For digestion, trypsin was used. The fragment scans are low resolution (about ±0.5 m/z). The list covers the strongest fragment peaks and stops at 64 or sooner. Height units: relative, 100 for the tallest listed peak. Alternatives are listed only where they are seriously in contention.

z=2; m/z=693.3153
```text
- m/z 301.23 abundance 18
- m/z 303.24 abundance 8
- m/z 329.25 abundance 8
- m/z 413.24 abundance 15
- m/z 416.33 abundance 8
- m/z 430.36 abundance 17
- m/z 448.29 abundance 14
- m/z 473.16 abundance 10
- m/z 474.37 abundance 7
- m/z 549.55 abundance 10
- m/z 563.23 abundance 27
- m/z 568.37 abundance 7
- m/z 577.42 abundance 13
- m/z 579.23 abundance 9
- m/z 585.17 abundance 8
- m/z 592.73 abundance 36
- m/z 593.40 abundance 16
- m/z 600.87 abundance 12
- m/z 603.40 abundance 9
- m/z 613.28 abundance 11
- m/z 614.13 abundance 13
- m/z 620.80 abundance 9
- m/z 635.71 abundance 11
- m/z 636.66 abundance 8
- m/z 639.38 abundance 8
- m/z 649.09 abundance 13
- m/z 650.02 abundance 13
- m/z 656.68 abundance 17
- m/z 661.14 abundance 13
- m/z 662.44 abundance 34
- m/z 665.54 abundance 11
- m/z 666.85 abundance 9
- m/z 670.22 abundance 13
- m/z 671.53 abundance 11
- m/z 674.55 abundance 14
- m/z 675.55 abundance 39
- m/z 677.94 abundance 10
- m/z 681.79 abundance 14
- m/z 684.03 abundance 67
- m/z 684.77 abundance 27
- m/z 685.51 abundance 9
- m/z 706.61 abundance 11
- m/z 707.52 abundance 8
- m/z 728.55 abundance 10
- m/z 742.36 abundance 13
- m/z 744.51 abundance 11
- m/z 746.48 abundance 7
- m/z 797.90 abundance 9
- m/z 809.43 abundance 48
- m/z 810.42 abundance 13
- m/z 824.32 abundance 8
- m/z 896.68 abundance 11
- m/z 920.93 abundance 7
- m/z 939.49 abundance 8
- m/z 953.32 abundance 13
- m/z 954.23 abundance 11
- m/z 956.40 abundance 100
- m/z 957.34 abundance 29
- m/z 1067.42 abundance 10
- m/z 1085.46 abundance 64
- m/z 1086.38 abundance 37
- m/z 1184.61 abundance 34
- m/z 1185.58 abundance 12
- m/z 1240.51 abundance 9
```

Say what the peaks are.
y8	956.40
parent-H2O^2	684.03
y9	1085.46
y7	809.43
y9 isotope	1086.38
y10^2	592.73
y6	662.44
y10	1184.61
y8 isotope	957.34
y5	563.23
b3	301.23
b4 or y4-H2O	430.36
b4-NH3	413.24
y4	448.29
b5	577.42
y7 isotope	810.42
y10 isotope	1185.58
y8-NH3	939.49
y3-H2O	329.25

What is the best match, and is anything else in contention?
SNVEFM(+15.99)VDTEAK
ID confidence: 0.99